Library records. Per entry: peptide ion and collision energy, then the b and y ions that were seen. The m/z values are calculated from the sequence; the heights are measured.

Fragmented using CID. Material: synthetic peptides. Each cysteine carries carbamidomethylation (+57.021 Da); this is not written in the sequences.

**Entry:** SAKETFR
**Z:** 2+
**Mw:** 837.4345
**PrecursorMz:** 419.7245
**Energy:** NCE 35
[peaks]
159.076	5 <b2>
175.119	8 <y1>
259.134	1 <b5++>
287.171	4 <b3>
322.187	5 <y2>
332.669	32 <b6++>
340.690	100 <y5++>
376.208	17 <y6++>
416.214	2 <b4>
423.235	8 <y3>
517.262	3 <b5>
552.278	71 <y4>
664.330	3 <b6>
680.373	24 <y5>
751.410	1 <y6>
//

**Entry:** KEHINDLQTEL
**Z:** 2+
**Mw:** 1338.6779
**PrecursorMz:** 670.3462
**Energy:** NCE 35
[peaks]
258.145	2 <b2>
261.145	2 <y2>
362.192	10 <y3>
369.182	1 <b6++>
395.204	5 <b3>
425.725	2 <b7++>
489.754	21 <b8++>
490.251	21 <y4>
508.288	20 <b4>
540.278	27 <b9++>
603.335	5 <y5>
604.799	100 <b10++>
622.331	7 <b5>
718.362	1 <y6>
737.358	17 <b6>
832.405	9 <y7>
850.442	26 <b7>
945.489	4 <y8>
978.500	50 <b8>
1079.548	19 <b9>
1082.548	6 <y9>
1208.591	1 <b10>
1211.590	1 <y10>
//

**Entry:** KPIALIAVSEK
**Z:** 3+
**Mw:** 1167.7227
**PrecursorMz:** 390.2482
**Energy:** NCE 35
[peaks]
113.581	1 <b2++>
138.581	1 <y2++>
147.113	1 <y1>
182.097	1 <y3++>
226.155	1 <b2>
231.632	16 <y4++>
262.184	4 <b5++>
267.150	45 <y5++>
276.155	3 <y2>
318.726	50 <b6++>
323.692	35 <y6++>
339.239	2 <b3>
354.244	78 <b7++>
363.187	44 <y3>
403.779	19 <b8++>
410.276	9 <b4>
415.753	1 <y8++>
447.295	3 <b9++>
462.256	66 <y4>
472.295	3 <y9++>
511.816	2 <b10++>
520.821	1 <y10++>
523.360	84 <b5>
533.293	100 <y5>
636.444	46 <b6>
646.377	8 <y6>
707.481	14 <b7>
759.461	1 <y7>
806.550	1 <b8>
830.498	1 <y8>
//